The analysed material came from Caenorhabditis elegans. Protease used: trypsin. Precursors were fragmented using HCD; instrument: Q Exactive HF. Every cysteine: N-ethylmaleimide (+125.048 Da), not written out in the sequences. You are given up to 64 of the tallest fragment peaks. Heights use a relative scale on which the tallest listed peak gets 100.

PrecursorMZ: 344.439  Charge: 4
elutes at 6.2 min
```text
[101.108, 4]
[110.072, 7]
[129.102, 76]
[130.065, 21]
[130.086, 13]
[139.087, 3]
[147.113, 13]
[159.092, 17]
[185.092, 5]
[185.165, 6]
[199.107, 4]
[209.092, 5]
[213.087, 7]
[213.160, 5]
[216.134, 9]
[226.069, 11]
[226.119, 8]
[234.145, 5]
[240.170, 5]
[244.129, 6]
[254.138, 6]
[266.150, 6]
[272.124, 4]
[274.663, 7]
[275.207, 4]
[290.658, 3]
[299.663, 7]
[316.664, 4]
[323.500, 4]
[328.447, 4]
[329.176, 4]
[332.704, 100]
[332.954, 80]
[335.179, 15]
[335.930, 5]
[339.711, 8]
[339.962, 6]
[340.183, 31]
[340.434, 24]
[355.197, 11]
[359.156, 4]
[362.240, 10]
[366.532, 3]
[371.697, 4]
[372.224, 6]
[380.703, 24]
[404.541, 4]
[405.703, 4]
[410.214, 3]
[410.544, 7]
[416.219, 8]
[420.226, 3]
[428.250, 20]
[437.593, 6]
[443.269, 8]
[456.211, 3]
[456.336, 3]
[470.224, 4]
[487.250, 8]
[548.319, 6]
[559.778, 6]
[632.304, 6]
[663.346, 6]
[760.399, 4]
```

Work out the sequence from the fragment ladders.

Since the precursor at m/z 344.439 has charge 4+, its neutral mass is 1373.727 Da.

Here is the y series, read from the C-terminus and starting from water plus a proton (19.018):
y1 147.113: +128.095 = K
y2 275.207: +128.094 = K
y3 362.240: +87.033 = S
y4 548.319: +186.079 = W
y5 663.346: +115.027 = D
y6 760.399: +97.053 = P
The whole peptide (MH+) lies 614.34 above the last y ion, matching a gap (residues unknown)

b series, read from the N-terminus, starting from a proton (1.007):
b 372.224: +371.217 = a gap (residues unknown)
b 487.250: +115.026 = D

Given the precursor mass, the b ion at 487.250 and the y ion at 760.399 break bonds that are 128.09 apart: K

Combined: (371.217 Da)DKPDWSKK. These steps give only the mass of each gap.

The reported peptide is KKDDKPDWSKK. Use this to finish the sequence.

371.217: KKD, 371.217 by calculation
Calculated mass 1373.730 Da; observed 1373.727 Da.

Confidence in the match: very high, 99%
Labelled peaks: 101.108: a1, 129.102: b2^2, 130.086: y1-17, 147.113: y1, 159.092: W immonium, 185.092: int PD-28, 213.087: int PD, 216.134: int SK, 240.170: b2-17, 244.129: b4^2, 254.138: y6^3, 266.150: y4-17^2, 274.663: y4^2, 275.207: y2, 299.663: b5-17^2, 335.179: y8^3, 340.183: prec-17^4, 340.434: prec-17^4+i, 355.197: b3-17, 359.156: int KDD, 362.240: y3, 371.697: y6-18^2, 372.224: b3, 380.703: y6^2, 405.703: b7-17^2, 410.214: b10^3, 416.219: y10^3, 456.211: int DDKP, 470.224: b4-17, 487.250: b4, 548.319: y4, 559.778: y9^2, 663.346: y5, 760.399: y6